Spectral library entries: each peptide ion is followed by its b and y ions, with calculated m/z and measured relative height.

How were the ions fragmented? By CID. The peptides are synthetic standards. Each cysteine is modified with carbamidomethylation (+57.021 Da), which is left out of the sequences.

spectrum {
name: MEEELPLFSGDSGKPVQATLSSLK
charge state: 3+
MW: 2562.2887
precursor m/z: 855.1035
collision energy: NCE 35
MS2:
	261.090  20 = b2
	390.133  20 = b3
	519.176  30 = b4
	632.260  60 = b5
	658.383  20 = y13²⁺
	719.430  10 = y7
	744.407  40 = y15²⁺
	787.923  80 = y16²⁺
	861.457  10 = y17²⁺
	917.999  30 = y18²⁺
	966.525  1000 = y19²⁺
	989.465  20 = b8
	1023.068  170 = y20²⁺
	1043.609  30 = y10
	1087.589  120 = y21²⁺
	1152.557  360 = b22²⁺
	1209.099  20 = b23²⁺
	1216.631  60 = y23²⁺
}

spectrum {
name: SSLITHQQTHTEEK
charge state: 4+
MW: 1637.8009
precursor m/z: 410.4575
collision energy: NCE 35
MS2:
	147.113  40 = y1
	175.071  60 = b2
	276.155  30 = y2
	288.155  10 = b3
	372.680  20 = y6²⁺
	378.528  10 = b10³⁺
	379.848  20 = y9³⁺
	384.206  10 = b7²⁺
	401.239  350 = b4
	405.198  20 = y3
	451.225  270 = y11³⁺
	488.920  1000 = y12³⁺
	498.759  30 = b9²⁺
	500.738  20 = y8²⁺
	506.246  90 = y4
	517.930  170 = y13³⁺
	569.268  20 = y9²⁺
	619.792  70 = y10²⁺
	676.334  10 = y11²⁺
}

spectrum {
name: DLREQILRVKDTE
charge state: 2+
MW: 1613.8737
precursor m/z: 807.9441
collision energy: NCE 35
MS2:
	385.219  20 = b3
	492.230  20 = y4
	512.799  30 = b8²⁺
	514.262  20 = b4
	591.298  20 = y5
	626.380  490 = b10²⁺
	642.321  20 = b5
	683.894  790 = b11²⁺
	693.889  40 = y11²⁺
	734.418  90 = b12²⁺
	747.400  20 = y6
	750.431  1000 = y12²⁺
	755.405  30 = b6
	860.484  20 = y7
	868.489  20 = b7
	973.568  20 = y8
	1024.590  20 = b8
	1101.626  30 = y9
	1230.669  30 = y10
}

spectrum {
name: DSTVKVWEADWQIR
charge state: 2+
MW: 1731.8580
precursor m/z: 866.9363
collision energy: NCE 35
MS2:
	288.203  10 = y2
	304.114  20 = b3
	403.182  80 = b4
	416.262  30 = y3
	531.277  40 = b5
	601.801  20 = y9²⁺
	602.341  490 = y4
	630.346  350 = b6
	665.849  180 = y10²⁺
	715.383  70 = y11²⁺
	717.368  120 = y5
	765.907  50 = y12²⁺
	779.880  30 = b13²⁺
	788.405  290 = y6
	809.423  390 = y13²⁺
	816.425  100 = b7
	917.448  270 = y7
	945.468  100 = b8
	1016.505  40 = b9
	1103.527  1000 = y8
	1131.532  210 = b10
	1202.595  530 = y9
	1317.611  20 = b11
	1330.690  150 = y10
	1429.759  20 = y11
	1445.670  20 = b12
	1558.754  40 = b13
}

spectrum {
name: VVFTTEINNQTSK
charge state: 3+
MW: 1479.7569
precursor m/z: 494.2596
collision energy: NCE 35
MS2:
	199.144  412 = b2
	346.213  59 = b3
	402.714  59 = y7²⁺
	463.251  88 = y4
	467.235  29 = y8²⁺
	548.308  59 = b5
	568.283  29 = y10²⁺
	577.294  59 = y5
	641.817  1000 = y11²⁺
	677.350  177 = b6
	691.337  147 = y6
}

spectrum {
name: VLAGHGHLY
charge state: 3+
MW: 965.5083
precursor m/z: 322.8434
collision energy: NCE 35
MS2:
	182.081  40 = y1
	213.160  110 = b2
	295.165  40 = y2
	313.656  60 = y5²⁺
	336.682  20 = b7²⁺
	342.167  20 = y6²⁺
	377.685  1000 = y7²⁺
	393.224  50 = b8²⁺
	434.227  450 = y8²⁺
}